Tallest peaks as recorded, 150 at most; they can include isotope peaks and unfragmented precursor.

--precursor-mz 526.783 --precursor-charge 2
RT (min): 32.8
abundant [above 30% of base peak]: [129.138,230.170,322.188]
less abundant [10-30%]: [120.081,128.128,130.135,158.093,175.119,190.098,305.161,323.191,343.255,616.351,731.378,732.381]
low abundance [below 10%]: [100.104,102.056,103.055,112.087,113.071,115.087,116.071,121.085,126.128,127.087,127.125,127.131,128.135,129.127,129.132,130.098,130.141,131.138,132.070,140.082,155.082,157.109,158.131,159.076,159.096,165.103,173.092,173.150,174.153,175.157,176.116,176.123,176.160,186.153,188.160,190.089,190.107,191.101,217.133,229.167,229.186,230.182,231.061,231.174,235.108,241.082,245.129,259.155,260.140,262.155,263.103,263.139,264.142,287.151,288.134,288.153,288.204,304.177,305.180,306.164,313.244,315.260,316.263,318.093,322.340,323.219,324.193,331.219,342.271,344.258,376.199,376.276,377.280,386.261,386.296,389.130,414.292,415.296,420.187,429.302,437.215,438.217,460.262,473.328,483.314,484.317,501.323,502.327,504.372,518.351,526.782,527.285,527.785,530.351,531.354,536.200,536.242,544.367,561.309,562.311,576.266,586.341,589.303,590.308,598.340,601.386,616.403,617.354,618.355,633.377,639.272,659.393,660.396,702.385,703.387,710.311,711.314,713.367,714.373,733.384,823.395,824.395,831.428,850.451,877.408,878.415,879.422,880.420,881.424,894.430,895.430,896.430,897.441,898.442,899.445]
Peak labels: 322.188 y2+; 129.138 reporter ion; 230.170 tag ion; 128.128 reporter ion; 175.119 y1+; 731.378 b5+; 120.081 immonium F; 323.191 y2+ isotope; 616.351 b4+; 343.255 b1+; 305.161 y2-NH3+; 158.093 y1-NH3+; 130.135 reporter ion; 732.381 b5+ isotope; 315.260 a1+; 414.292 b2+; 129.132 reporter ion; 130.141 reporter ion; 127.125 reporter ion; 131.138 reporter ion; 617.354 b4+ isotope; 437.215 y3+; 128.135 reporter ion; 112.087 immonium R-NH3; 127.131 reporter ion; 126.128 reporter ion; 501.323 b3+; 344.258 b1+ isotope; 157.109 y1-H2O+; 231.174 tag ion isotope; 324.193 y2+ 2nd isotope; 306.164 y2-NH3+ isotope; 235.108 int DF-CO; 304.177 y2-H2O+; 733.384 b5+ 2nd isotope; 710.311 y6+; 415.296 b2+ isotope; 176.123 y1+ isotope; 526.782 parent++; 386.296 a2+; 121.085 immonium F isotope; 527.285 parent++ isotope; 713.367 b5-H2O+; 420.187 y3-NH3+; 502.327 b3+ isotope; 316.263 a1+ isotope; 318.093 int SDD; 711.314 y6+ isotope; 438.217 y3+ isotope; 483.314 b3-H2O+; 598.340 b4-H2O+; 618.355 b4+ 2nd isotope; 473.328 a3+; 714.373 b5-H2O+ isotope; 527.785 parent++ 2nd isotope; 159.096 y1-NH3+ isotope; 703.387 a5+; 389.130 int ASDD; 263.103 int DF; 639.272 y5+; 159.076 int AS; 484.317 b3-H2O+ isotope; 231.061 int DD; 305.180 y2-H2O+ isotope; 129.127 reporter ion
Sequence: [+229.1629]-LASDDFR, 99%
PTMs: a TMT 6/10/11-plex tag on the N-terminus
Calculated mass: 1051.5501 Da
Backbone bonds with an ion: 6 of 6
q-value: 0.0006
Measured neutral mass: 1051.551 Da
Residues the ladder does not order: none

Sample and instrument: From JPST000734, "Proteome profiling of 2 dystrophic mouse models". In terms of species, the sample is from Mus musculus. Digestion protease: trypsin. Tandem mass spectra were obtained on Q Exactive by means of HCD fragmentation.